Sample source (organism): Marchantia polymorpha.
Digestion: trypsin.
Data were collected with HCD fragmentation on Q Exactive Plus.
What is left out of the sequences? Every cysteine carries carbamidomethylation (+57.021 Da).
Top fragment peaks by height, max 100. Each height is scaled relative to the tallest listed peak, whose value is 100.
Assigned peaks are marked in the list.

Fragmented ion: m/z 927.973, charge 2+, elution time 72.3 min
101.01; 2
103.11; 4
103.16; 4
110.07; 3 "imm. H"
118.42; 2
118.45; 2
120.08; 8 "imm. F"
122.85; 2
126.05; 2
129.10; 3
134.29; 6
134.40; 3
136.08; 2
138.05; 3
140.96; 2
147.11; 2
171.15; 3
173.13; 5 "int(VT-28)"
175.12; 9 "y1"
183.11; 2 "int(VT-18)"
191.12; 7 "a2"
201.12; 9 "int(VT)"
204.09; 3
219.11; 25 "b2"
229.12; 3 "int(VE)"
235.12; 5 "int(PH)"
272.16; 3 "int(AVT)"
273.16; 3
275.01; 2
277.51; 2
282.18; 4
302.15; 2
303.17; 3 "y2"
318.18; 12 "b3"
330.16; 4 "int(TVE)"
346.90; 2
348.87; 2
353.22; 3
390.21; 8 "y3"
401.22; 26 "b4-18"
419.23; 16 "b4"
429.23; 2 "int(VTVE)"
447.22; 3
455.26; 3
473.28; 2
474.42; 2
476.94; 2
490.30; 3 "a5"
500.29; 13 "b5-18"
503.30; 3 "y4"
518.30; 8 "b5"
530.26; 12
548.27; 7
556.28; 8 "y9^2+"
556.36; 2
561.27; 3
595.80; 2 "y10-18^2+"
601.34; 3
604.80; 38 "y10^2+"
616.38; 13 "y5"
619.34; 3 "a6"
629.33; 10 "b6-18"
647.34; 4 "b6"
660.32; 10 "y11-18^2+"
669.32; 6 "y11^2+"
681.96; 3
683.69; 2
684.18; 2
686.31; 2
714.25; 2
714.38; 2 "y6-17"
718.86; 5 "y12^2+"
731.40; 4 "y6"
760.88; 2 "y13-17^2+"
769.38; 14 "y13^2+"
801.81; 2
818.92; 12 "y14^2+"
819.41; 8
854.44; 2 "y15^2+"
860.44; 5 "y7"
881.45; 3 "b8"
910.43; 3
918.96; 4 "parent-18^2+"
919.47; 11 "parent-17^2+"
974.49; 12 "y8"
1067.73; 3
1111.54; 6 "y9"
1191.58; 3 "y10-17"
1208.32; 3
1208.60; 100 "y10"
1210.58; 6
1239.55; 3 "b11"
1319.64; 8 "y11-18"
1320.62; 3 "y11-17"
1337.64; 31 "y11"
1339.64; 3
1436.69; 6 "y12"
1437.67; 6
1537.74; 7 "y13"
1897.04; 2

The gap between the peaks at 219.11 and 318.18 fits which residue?
The spacing of 99.07 matches valine (V), whose residue mass is 99.07.

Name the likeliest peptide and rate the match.
FAVTVEPHNEDLLSQR (99%)

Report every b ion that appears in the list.
b2, b3, b4, b5, b6, b8 and b11.

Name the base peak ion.
m/z 1208.60 is y10: the last 10 residues (PHNEDLLSQR), charge 1+.

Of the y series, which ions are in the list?
y1, y2, y3, y4, y5, y6, y7, y8, y9, y10, y11, y12, y13, y14 and y15.

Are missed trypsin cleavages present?
None.